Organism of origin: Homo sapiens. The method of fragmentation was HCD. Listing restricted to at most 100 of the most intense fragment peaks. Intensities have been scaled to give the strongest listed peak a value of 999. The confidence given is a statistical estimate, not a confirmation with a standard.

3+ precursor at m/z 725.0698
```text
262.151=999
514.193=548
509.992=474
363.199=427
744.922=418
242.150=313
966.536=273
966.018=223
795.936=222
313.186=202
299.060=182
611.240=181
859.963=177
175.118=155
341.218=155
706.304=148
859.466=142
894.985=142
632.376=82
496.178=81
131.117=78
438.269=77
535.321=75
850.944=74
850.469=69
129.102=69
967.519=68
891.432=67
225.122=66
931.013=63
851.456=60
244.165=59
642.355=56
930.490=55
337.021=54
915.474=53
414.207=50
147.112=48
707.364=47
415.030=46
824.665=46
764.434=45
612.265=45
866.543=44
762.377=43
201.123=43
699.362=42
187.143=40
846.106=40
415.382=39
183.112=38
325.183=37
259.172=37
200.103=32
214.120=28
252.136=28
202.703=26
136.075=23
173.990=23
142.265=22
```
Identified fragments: 147.11 is y1, 244.17 is y2, 341.22 is y3, 438.27 is y4, 535.32 is y5, 632.38 is y6, 744.92 is y15++, 859.47 is y17++, 894.99 is y18++, 966.02 is y20++, 242.15 is b2, 313.19 is b3, 129.10 is y1-H2O, 966.54 is y10-H2O, 967.52 is y10-NH3, 850.47 is y17-H2O++, 850.94 is y17-NH3++, 225.12 is b2-NH3, 214.12 is internal-AAA, 363.20 is internal-APPP, 859.96 is y17++ isotope
Matches: {"LQAAAQTPPRPGPPSAPPPPPK picked at isotope +1": "fairly high"}
Elemental formula: C99H158N28O27 | Calculated monoisotopic mass: 2171.1851 Da | Bonds covered: 11 of 21